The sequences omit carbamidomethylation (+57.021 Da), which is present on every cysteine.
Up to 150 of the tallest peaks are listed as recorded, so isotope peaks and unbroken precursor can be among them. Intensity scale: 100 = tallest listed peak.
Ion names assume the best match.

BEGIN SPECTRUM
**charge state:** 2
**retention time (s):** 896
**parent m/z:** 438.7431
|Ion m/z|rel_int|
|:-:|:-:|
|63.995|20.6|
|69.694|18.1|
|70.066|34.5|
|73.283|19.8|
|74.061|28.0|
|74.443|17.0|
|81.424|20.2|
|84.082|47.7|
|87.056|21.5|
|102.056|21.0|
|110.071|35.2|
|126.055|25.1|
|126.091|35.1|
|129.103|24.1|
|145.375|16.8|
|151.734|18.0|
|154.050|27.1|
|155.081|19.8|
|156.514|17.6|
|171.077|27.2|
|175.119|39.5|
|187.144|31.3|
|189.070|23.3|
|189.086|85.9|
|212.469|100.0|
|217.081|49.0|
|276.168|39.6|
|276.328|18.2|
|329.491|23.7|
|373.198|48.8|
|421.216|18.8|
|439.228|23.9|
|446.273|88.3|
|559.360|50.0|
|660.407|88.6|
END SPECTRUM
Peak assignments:
175.119  y1 +R
276.168  y2 +T
446.273  y3 +K(ac)
559.360  y4 +L
660.407  y5 +T
217.081  b2 +SE
189.086  a2
74.061  Imm-T
102.056  Imm-E
126.091  Imm-K(ac)-NH3
Proposed peptide: SETLK(ac)TR
ID confidence: 0.99
Monoisotopic mass: 875.4712 Da
Precursor mass error: +0.5 ppm
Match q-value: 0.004
Specificity: one end was not made by the enzyme
Order not fixed by the main ion series: S1-E2

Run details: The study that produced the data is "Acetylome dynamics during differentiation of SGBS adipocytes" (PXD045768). Sample organism: Homo sapiens. The protein sample was treated with trypsin for digestion. Data acquired on Q Exactive HF.